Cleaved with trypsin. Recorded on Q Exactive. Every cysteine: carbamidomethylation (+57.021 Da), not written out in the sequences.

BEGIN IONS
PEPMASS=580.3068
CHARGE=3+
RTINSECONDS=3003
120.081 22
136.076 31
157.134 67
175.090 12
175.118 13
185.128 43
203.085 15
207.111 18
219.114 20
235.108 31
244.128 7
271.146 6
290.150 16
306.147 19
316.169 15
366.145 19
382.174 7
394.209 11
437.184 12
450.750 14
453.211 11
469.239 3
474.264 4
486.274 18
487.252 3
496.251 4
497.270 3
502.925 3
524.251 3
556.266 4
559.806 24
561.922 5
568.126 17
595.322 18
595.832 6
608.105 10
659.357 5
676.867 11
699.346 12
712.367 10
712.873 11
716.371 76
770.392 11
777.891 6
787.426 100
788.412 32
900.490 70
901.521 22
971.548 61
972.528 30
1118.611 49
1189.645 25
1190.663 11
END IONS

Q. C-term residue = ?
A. It is arginine (R).

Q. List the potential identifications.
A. ALMAYAFALAGNQNKR - 99%

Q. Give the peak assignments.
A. {"787.426": "y7", "716.371": "y6", "900.490": "y8", "157.134": "a2", "971.548": "y9", "1118.611": "y10", "185.128": "b2", "136.076": "imm. Y", "235.108": "int. AY", "1189.645": "y11", "559.806": "y10++", "120.081": "imm. F", "219.114": "int. AF", "366.145": "int. MAY", "595.322": "y11++", "207.111": "int. AY-CO", "486.274": "y9++", "290.150": "int. AFA", "203.085": "int. MA", "316.169": "b3", "450.750": "y8++", "175.118": "y1", "437.184": "int. MAYA", "699.346": "y6-NH3", "175.090": "int. MA-CO", "712.873": "y13++ M+1", "453.211": "int. AYAF", "676.867": "y12++", "394.209": "y7++", "770.392": "y7-NH3", "712.367": "y13++", "382.174": "int. YAF", "777.891": "y14++", "659.357": "y5"}

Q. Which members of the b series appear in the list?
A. b2 and b3.